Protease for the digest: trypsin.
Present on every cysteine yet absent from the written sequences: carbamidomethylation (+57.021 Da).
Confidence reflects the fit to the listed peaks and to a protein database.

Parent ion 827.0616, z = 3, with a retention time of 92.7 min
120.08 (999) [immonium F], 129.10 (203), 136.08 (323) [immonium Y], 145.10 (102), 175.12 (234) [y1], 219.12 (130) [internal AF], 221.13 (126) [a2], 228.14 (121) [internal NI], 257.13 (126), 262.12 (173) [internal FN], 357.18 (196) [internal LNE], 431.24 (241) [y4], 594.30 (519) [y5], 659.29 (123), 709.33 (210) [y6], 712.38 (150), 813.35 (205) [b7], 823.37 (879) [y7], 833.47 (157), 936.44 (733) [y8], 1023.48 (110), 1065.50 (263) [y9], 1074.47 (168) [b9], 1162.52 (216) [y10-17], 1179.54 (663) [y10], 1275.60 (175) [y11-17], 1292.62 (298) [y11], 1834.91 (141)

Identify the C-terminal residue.
Arginine (R).

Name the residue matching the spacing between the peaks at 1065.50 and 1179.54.
Observed 114.04, residue mass 114.04, matched to asparagine (N).

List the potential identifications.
{"FTSCVAFFNILNELNDYAGQR": "99%"}

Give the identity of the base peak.
mz=120.08; ion=immonium F; description=the immonium ion of phenylalanine